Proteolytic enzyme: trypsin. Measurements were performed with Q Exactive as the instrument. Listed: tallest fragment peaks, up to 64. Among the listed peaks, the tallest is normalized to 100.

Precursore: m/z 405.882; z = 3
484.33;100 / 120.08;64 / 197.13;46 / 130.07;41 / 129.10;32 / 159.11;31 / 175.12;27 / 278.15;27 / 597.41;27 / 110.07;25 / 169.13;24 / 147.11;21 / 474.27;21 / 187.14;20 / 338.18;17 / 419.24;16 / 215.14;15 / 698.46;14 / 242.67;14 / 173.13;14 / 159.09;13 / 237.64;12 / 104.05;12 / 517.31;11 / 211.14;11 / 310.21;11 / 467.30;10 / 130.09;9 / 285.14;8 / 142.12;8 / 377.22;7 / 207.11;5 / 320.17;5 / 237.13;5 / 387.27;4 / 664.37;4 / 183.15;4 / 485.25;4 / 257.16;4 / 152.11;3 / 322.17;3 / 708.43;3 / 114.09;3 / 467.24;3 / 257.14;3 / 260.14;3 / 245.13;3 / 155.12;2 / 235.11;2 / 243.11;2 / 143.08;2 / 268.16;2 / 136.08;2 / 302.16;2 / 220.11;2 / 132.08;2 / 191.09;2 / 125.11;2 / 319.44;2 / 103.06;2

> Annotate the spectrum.
147.11 (y1 +K) | 278.15 (y2 +M) | 377.22 (y3 +V) | 474.27 (y4 +P) | 237.64 (y4^2) | 338.18 (b3 +TVH) | 485.25 (b4 +F) | 129.10 (y1-H2O) | 130.09 (y1-NH3) | 260.14 (y2-H2O) | 320.17 (b3-H2O) | 467.24 (b4-H2O) | 173.13 (a2) | 104.05 (Imm-M) | 110.07 (Imm-H) | 120.08 (Imm-F) | 159.09 (Imm-W)

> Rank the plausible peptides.
TVHFWAPVMK (confidence 99%)

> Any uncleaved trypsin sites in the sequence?
It has none.